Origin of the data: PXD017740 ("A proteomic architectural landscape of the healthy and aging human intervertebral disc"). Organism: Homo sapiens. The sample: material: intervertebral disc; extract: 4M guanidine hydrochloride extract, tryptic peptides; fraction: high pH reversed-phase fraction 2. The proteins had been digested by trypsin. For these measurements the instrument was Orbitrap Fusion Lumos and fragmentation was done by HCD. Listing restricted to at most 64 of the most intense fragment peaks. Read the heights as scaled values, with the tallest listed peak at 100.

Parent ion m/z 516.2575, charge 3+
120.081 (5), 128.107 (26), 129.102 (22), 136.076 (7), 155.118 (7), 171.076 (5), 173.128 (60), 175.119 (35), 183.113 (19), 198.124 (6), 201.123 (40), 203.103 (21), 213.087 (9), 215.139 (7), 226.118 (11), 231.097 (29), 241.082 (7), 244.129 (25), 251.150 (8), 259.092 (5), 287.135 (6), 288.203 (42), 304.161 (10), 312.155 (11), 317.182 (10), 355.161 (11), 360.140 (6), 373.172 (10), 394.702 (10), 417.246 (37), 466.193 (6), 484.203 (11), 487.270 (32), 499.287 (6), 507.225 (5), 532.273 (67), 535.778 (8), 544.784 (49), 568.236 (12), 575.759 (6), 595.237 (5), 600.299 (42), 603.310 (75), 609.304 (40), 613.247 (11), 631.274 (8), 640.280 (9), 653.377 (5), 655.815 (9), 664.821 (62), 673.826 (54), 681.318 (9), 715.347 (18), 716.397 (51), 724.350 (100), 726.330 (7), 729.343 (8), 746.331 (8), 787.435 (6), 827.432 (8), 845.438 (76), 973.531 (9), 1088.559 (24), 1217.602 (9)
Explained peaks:
* 175.119 = y1
* 288.203 = y2
* 417.246 = y3
* 532.273 = y4
* 603.310 = y5
* 716.397 = y6
* 845.438 = y7
* 973.531 = y8
* 487.270 = y8^2
* 1088.559 = y9
* 544.784 = y9^2
* 1217.602 = y10
* 609.304 = y10^2
* 673.826 = y11^2
* 724.350 = y12^2
* 201.123 = b2
* 827.432 = y7-18
* 535.778 = y9-18^2
* 600.299 = y10-18^2
* 664.821 = y11-18^2
* 715.347 = y12-18^2
* 183.113 = b2-18
* 312.155 = b3-18
* 173.128 = a2
* 203.103 = int. TE-28
* 213.087 = int. TE-18
* 231.097 = int. TE
* 241.082 = int. EE-18
* 244.129 = int. N(+0.98)K
* 259.092 = int. EE
* 355.161 = int. EN(+0.98)K-18
* 360.140 = int. TEE
* 373.172 = int. EN(+0.98)K
Peptide call: VTEEN(+0.98)KELAN(+0.98)ELR - high
Mods: deamidation on N5 and deamidation on N10; Elemental formula: C64H107N17O27; Share of listed intensity explained: 80%; From protein: Thrombospondin-1 (THBS1, P07996); Protein positions: 301-313; Species: Homo sapiens